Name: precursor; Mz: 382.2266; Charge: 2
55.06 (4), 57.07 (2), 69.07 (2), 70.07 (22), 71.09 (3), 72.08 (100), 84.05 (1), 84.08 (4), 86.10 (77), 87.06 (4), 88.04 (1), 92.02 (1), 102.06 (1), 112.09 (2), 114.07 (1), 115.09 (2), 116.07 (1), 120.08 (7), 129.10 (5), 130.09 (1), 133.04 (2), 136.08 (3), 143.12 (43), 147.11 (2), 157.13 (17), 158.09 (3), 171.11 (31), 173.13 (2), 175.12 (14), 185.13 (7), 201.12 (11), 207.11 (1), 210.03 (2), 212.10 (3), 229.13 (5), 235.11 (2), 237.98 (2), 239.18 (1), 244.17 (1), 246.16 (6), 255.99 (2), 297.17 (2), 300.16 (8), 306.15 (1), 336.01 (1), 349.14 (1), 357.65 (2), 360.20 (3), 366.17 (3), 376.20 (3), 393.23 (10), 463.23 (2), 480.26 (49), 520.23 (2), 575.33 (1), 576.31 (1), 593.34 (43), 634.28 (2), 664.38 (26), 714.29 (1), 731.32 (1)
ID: VAISFAR [high]
Modifications: none
Monoisotopic mass: 762.4388 Da
Explained intensity: 82%
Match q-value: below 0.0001
Neutral mass: 762.439 Da
Order not fixed by the main ion series: none
Peak annotations:
imm. V: 72.08
imm. L/I: 86.10
y4: 480.26
y5: 593.34
a2: 143.12
b2: 171.11
y6: 664.38
internal AI-CO: 157.13
y1: 175.12
internal IS: 201.12
y3: 393.23
imm. F: 120.08
internal AI: 185.13
y2: 246.16
y2-NH3: 229.13
y3-NH3: 376.20
y1-NH3: 158.09
internal IS-CO: 173.13
y4-NH3: 463.23
imm. R-NH3: 112.09
internal SF: 235.11
y5++: 297.17
y5-H2O: 575.33
internal SFA: 306.15
y5-NH3: 576.31
internal SF-CO: 207.11

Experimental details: Peptides were produced with trypsin as the protease. The mass spectrometer was Q Exactive.